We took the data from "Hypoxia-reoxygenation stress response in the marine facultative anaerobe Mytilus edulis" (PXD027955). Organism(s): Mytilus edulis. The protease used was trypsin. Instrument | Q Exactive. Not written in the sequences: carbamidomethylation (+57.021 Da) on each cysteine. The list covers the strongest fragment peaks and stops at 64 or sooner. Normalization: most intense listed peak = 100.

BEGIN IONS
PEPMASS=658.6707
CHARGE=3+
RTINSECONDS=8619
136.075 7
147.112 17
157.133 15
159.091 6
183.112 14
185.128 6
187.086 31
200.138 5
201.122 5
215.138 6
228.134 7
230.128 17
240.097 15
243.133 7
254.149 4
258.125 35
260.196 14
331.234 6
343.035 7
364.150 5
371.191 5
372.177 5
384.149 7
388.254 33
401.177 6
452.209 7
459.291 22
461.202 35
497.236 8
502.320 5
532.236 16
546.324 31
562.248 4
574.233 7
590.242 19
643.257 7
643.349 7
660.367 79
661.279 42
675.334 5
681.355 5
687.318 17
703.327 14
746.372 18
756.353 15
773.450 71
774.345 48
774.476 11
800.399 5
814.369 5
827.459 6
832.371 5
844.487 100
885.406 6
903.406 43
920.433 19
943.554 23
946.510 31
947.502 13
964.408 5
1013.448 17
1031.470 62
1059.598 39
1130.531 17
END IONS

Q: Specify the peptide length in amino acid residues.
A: It has 19 residues.

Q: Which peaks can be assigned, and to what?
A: y1+ (147.11); internal-AL-CO (157.13); internal-AL (185.13); internal-QV-CO (200.14); internal-EL-CO (215.14); internal-QV (228.13); internal-EL (243.13); y2+ (260.20); y3+ (331.23); internal-TFD (364.15); internal-LEQ (371.19); internal-ELE (372.18); y4+ (388.25); y5+ (459.29); internal-PTFD (461.20); b5+ (532.24); y6+ (546.32); internal-PTFDE (590.24); y7+ (660.37); b6+ (661.28); internal-PTFDEL (703.33); b7-H2O+ (756.35); y8+ (773.45); y9-NH3+ (827.46); y9+ (844.49); b8+ (903.41); y10+ (943.55); b9-H2O+ (1013.45); b9+ (1031.47); b10+ (1130.53)

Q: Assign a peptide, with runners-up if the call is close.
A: APTFDELEQVALNSAGALK
Confidence in the match: 90%
Lower-ranked matches: none in contention

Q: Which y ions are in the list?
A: y1, y2, y3, y4, y5, y6, y7, y8, y9 and y10.

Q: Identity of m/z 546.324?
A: Peak at m/z 546.324, assigned y6+: the last 6 residues (SAGALK), charge 1+.

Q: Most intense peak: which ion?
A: m/z 844.487 = y9+; the last 9 residues (ALNSAGALK), charge 1+.